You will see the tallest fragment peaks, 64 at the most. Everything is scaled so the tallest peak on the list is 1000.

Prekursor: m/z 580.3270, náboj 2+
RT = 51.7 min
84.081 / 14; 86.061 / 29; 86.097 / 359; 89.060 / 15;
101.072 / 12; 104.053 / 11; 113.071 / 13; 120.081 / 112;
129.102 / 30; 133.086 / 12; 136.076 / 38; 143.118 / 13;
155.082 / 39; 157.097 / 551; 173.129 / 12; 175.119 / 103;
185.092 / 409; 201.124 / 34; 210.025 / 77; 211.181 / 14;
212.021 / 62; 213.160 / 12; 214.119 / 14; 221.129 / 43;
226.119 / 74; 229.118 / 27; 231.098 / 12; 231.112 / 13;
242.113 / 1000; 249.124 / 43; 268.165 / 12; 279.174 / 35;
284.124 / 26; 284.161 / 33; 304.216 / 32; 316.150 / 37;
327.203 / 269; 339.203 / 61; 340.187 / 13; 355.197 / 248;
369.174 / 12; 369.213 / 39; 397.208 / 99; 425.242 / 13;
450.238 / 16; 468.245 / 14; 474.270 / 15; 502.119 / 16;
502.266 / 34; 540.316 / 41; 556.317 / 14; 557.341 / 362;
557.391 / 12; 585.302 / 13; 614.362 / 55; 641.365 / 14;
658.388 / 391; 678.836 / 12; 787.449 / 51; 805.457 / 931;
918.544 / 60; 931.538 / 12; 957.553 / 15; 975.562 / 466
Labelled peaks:
175.119 y(1) +R
557.341 y(5)
279.174 y(5) 2+
658.388 y(6) +T
805.457 y(7) +F
918.544 y(8) +L
975.562 y(9) +G
185.092 b(2) +[Delta:H(2)C(2)]-SA
242.113 b(3) +G
355.197 b(4) +L
502.266 b(5) +F
540.316 y(5)-NH3
641.365 y(6)-NH3
787.449 y(7)-H2O
957.553 y(9)-H2O
585.302 b(6)-H2O
86.061 a(1)
157.097 a(2)
214.119 a(3)
327.203 a(4)
474.270 a(5)
221.129 internal-FT-CO
231.112 internal-FT-H2O
249.124 internal-FT
284.161 internal-PSV
86.097 immonium L/I
120.081 immonium F
Putative peptide: [Delta:H(2)C(2)]-SAGLFTPSVVR, 80%; else none of these, 20%

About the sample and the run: This one is from Synechocystis sp. PCC 6803 substr. GT-I. Recorded for this sample: strain: PCC 6803 substrain GT-I; material: cells; medium: BG-11; setting: turbidostat photobioreactor, artificial day-night light regime, 7% CO2. Protease used: trypsin. Mass spectrometer: Q Exactive HF. Fragmentation method: HCD.